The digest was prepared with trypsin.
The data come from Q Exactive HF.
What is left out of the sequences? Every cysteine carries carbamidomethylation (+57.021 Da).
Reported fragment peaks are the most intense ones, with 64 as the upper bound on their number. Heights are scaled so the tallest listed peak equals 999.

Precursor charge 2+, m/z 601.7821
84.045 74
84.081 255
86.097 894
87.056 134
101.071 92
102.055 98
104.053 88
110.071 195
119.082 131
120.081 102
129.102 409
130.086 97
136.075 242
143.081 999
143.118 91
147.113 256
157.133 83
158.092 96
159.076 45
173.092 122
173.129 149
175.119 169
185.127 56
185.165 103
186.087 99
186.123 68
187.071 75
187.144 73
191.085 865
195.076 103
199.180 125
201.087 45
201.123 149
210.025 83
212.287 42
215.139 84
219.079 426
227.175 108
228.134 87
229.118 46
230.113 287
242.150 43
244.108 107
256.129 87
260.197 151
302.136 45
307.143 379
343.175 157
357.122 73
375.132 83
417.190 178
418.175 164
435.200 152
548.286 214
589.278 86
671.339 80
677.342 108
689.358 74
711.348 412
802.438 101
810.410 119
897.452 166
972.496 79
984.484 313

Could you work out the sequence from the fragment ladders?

With a charge of 2+, the precursor at m/z 601.7821 amounts to 1201.550 Da as a neutral molecule.

y fragments, read from the C-terminus, starting with one water and one proton (19.018):
y1 147.113: +128.095 = K
y2 307.143: +160.030 = C(+57.02)
y3 435.200: +128.057 = Q
y4 548.286: +113.086 = L/I
y5 711.348: +163.062 = Y
y6 810.410: +99.062 = V
y7 897.452: +87.042 = S
y8 984.484: +87.032 = S
Taking the last y ion from MH+ leaves 218.07 = a gap that fits A + M(+15.99), or M + S (order open)

Sequence with mass gaps: [218.07 Da]SSVYLQCK. Leu and Ile weigh the same, so both are written L.

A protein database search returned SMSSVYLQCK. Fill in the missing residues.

The gap of 218.07 is SM, calculated 218.073.
Total: 1201.547 Da calculated, 1201.550 Da from the precursor.

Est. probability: 99%
Peaks accounted for: 147.113 = y_1, 307.143 = y_2, 435.200 = y_3, 548.286 = y_4, 711.348 = y_5, 810.410 = y_6, 897.452 = y_7, 984.484 = y_8, 219.079 = b_2, 129.102 = y_1-H2O, 130.086 = y_1-NH3, 417.190 = y_3-H2O, 418.175 = y_3-NH3, 375.132 = b_4-H2O, 191.085 = a_2, 242.150 = LQ internal, 84.045 = Q-NH3 immonium, 84.081 = K-NH3 immonium, 86.097 = L/I immonium, 101.071 = Q immonium, 104.053 = M immonium, 136.075 = Y immonium